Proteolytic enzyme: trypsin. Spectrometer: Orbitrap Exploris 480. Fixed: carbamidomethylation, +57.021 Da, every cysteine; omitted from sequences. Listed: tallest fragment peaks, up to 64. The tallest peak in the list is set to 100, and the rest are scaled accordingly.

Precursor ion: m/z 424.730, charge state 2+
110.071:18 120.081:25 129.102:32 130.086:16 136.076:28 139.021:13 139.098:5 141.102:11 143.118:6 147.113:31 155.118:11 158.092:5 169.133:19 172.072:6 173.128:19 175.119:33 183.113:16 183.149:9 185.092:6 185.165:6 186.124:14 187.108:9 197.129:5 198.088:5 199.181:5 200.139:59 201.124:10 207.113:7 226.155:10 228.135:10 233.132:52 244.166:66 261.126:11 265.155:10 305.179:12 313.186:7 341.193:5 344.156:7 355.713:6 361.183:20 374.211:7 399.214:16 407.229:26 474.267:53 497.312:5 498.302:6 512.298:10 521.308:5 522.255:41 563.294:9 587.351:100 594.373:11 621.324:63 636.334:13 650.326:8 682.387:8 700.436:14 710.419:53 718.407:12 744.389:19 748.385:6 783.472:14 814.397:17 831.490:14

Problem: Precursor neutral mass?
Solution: The calculation (m/z − 1.00728) × 2 returns 847.445 Da.

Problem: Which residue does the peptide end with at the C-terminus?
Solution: Lysine (K)

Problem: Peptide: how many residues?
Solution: 7 amino acid residues.

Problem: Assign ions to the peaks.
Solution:
ion	m/z
y(1)	147.113
y(2)	244.166
y(3)	407.229
y(4)	522.255
y(5)	621.324
b(2)	228.135
y(1)-H2O	129.102
y(1)-NH3	130.086
y(2)-H2O	226.155
a(2)	200.139
immonium Y	136.076

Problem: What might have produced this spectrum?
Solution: NLVDYPK, firm, 99%